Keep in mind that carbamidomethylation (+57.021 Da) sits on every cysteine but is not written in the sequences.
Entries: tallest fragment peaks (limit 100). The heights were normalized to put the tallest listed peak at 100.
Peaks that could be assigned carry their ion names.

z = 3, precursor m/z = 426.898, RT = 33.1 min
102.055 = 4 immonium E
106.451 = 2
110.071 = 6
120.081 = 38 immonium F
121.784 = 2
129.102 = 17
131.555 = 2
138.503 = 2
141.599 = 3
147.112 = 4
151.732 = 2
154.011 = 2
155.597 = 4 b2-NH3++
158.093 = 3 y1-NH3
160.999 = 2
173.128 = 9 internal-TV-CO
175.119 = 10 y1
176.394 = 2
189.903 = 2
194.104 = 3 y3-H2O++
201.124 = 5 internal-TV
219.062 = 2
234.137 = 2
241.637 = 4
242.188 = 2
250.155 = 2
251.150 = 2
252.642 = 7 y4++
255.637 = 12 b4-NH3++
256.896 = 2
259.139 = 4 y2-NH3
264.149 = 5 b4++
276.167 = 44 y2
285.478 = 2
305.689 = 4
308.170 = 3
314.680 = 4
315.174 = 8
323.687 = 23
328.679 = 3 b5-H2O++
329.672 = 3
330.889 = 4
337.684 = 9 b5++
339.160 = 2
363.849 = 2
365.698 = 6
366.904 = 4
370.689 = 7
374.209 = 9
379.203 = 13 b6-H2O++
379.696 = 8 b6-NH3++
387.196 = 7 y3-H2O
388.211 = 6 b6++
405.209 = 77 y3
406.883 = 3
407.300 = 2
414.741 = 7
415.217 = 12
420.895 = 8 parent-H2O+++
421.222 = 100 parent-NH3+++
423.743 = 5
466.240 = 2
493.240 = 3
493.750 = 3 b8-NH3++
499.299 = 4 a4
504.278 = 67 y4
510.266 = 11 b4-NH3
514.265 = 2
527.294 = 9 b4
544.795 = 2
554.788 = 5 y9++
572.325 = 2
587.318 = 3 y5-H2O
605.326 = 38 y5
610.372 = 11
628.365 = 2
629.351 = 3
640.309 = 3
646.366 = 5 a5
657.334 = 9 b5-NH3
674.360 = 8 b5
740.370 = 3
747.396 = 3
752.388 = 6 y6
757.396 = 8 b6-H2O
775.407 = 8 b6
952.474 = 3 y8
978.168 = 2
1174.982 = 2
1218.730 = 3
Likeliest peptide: [+42.0106]-KRAEFTVETR (prob. 99%)
Modified residues: acetylation on the N-terminus; Molecular formula: C55H91N17O18; Monoisotopic mass: 1277.6728 Da; Intensity explained: 73%; Bond coverage: 8 of 9; Protein's organism: Homo sapiens; Residues whose order the peaks leave open: A3-E4

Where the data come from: Sampled organism(s): Homo sapiens. Digestion was done with trypsin. Fragmentation: HCD.